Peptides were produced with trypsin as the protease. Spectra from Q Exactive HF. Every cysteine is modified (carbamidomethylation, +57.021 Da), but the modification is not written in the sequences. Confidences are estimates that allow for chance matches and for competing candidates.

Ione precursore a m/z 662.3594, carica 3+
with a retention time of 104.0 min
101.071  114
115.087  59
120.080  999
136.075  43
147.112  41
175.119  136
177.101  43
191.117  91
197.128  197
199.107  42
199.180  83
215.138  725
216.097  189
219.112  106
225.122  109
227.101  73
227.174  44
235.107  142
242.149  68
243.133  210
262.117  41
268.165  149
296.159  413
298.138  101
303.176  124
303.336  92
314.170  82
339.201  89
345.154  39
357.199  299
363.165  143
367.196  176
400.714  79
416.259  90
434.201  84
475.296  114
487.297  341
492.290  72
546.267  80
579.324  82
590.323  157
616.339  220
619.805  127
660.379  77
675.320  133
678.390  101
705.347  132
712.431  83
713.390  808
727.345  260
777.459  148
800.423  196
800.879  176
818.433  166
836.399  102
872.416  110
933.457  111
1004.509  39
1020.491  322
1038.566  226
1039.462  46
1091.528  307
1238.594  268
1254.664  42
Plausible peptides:
1. IGAIHSVVFGGFSPEALAGR, 0.99
Formula: C91H141N25O25 | Explained intensity: 41% | Backbone bonds with an ion: 14 of 19 | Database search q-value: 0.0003 | Order not shown by the fragments: I1-A3, I4-H5, F9-G10, A18-G19
Peaks accounted for:
* 120.080 = imm(F)
* 175.119 = y1
* 242.149 = b3
* 262.117 = internal FGG
* 298.138 = internal PEA
* 303.176 = y3
* 357.199 = y7++
* 400.714 = y8++
* 416.259 = y4
* 487.297 = y5
* 492.290 = b5
* 579.324 = b6
* 616.339 = y6
* 660.379 = b7-H2O
* 678.390 = b7
* 713.390 = y7
* 777.459 = b8
* 800.423 = y8
* 1004.509 = y10
* 1038.566 = b11
* 1254.664 = b13-H2O
Another precursor seems to contribute: ELAAFSQFASDLDDATRK (3+), giving y1 147.112, b2 243.133, b3 314.170, y4 475.296, y5 590.323, y6 705.347, y7 818.433, y8 933.457, y9 1020.491, y10 1091.528, y11 1238.594